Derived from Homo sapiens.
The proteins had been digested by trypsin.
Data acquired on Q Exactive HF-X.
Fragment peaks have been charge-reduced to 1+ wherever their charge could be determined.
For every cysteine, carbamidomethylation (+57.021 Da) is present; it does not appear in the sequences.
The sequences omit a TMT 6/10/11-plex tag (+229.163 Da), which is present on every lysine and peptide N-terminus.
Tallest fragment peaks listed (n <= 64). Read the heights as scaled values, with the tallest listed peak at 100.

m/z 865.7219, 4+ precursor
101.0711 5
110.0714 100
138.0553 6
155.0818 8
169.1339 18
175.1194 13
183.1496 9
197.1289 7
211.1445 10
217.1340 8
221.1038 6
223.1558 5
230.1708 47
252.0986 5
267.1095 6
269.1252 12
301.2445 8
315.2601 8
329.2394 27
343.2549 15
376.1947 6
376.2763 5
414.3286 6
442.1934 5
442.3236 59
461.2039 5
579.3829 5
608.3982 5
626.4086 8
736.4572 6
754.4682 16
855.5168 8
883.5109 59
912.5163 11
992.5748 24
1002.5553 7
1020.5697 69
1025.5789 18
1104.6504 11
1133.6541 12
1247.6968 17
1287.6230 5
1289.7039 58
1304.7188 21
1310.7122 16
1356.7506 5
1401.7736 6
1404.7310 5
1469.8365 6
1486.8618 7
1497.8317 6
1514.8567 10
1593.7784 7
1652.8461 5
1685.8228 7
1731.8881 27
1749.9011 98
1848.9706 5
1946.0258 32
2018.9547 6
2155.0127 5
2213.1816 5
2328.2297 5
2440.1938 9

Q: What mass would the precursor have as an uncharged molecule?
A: (m/z − 1.00728) × 4 = 3458.858 Da.

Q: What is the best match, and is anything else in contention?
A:
1. VIPSQEHLNGPLPVPFTN[Deamidated]GEIQKENSR, 99%

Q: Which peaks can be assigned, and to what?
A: {"immonium H": 110.0714, "y13": 1749.9011, "b7": 1020.5697, "b2": 442.3236, "b6": 883.5109, "y9": 1289.7039, "whole tag": 230.1708, "y15": 1946.0258, "b1": 329.2394, "y13-H2O": 1731.8881, "a7": 992.5748, "b10": 1304.7188, "internal PV-CO": 169.1339, "b9": 1247.6968, "b5": 754.4682, "y1": 175.1194, "b8": 1133.6541, "internal NGP": 269.1252, "b12": 1514.8567, "internal IP": 211.1445, "internal IP-CO": 183.1496, "a6": 855.5168, "b4": 626.4086, "a1": 301.2445, "internal GP": 155.0818, "internal PV": 197.1289, "a12": 1486.8618, "b7-H2O": 1002.5553, "y3": 376.1947, "b5-H2O": 736.4572, "b12-NH3": 1497.8317, "internal EH": 267.1095, "a2": 414.3286, "b11": 1401.7736, "y10": 1404.7310, "b4-H2O": 608.3982, "internal PFTN[Deamidated]": 461.2039, "y14": 1848.9706, "y18": 2213.1816, "internal PSQE": 442.1934, "immonium Q": 101.0711, "y12": 1652.8461}

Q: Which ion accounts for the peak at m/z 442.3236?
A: The ion b2 accounts for m/z 442.3236: the first 2 residues (VI), charge 1+.

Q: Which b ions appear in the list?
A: b1, b2, b4, b5, b6, b7, b8, b9, b10, b11 and b12.

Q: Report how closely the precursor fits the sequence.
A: By calculation the m/z is 865.7214, which means an error of +0.6 ppm.

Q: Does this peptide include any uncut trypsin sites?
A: 1 found, after K23.